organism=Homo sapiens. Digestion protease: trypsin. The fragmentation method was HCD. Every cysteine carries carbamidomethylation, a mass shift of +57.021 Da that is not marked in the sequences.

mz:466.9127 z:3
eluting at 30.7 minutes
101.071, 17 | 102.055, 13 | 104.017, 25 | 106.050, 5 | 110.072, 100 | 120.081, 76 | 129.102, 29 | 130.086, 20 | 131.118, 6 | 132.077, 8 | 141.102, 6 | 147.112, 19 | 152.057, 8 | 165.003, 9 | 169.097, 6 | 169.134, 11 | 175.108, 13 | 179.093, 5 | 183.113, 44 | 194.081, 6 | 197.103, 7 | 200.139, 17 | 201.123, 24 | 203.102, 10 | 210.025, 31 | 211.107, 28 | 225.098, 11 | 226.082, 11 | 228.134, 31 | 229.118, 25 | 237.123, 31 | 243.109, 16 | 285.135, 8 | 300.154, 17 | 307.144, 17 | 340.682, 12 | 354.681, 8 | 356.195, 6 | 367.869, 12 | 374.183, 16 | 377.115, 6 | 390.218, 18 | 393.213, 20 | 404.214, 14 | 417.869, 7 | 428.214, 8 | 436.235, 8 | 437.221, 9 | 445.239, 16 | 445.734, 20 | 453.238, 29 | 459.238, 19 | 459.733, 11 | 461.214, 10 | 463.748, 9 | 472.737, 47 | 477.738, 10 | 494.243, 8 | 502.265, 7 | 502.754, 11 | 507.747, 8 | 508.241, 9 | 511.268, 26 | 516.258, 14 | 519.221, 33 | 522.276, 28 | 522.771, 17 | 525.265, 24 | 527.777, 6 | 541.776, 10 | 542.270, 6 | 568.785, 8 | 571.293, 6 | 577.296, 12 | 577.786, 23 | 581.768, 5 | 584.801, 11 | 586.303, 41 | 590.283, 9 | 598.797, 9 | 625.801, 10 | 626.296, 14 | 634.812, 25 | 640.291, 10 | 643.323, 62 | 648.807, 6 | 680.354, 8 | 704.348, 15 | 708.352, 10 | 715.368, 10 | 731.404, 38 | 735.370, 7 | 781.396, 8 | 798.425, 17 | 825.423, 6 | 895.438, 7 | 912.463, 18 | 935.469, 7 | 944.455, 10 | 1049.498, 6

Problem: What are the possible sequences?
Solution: LNQVARQQSHFA (very high)

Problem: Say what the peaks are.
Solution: immonium H at 110.072; immonium F at 120.081; y11^2 at 643.323; y8^2 at 472.737; y10^2 at 586.303; b2 at 228.134; y2 at 237.123; y9^2 at 522.276; b2-NH3 at 211.107; y11-NH3^2 at 634.812; y10-NH3^2 at 577.786; a2 at 200.139; immonium Q at 101.071; y3 at 374.183; y10-H2O^2 at 577.296; y4 at 461.214; y8 at 944.455; y7^2 at 437.221; y7-H2O^2 at 428.214; b3 at 356.195